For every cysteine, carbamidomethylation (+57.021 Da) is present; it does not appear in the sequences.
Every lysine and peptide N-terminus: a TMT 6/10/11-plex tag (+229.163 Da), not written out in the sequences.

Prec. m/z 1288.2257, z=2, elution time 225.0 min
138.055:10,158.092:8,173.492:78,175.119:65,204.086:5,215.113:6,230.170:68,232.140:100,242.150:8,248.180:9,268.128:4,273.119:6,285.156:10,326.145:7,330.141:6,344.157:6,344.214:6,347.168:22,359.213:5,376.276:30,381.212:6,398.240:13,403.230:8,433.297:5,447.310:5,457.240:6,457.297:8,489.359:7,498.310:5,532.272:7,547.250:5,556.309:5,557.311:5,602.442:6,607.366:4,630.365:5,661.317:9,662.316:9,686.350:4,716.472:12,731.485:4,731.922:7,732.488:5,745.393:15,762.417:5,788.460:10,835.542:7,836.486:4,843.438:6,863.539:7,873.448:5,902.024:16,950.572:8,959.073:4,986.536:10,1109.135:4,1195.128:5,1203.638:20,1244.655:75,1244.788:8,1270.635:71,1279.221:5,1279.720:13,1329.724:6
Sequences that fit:
  EKFSPLTSNLINLLAEN[+0.9840]GR | 0.99
Modified residues: deamidation on N17; Explained intensity: 42%; Backbone bonds with an ion: 11 of 18
Assignments:
158.092 → y1-NH3
175.119 → y1
215.113 → y2-NH3
230.170 → cleaved tag
232.140 → y2
330.141 → y3-NH3
347.168 → y3
359.213 → b1
547.250 → y5
557.311 → y10^2
716.472 → b2
731.922 → b9^2
788.460 → b10^2
835.542 → a3
836.486 → b11-NH3^2
863.539 → b3
902.024 → b12^2
950.572 → b4
1109.135 → y18^2
1279.221 → parent-H2O^2
1279.720 → parent-NH3^2

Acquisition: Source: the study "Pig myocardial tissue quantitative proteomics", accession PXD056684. Taxon: Sus scrofa domesticus. Experimental condition: strain: Large White; material: myocardial tissue. Proteins were proteolysed with trypsin. MS instrument: Orbitrap Fusion | fragmentation: HCD.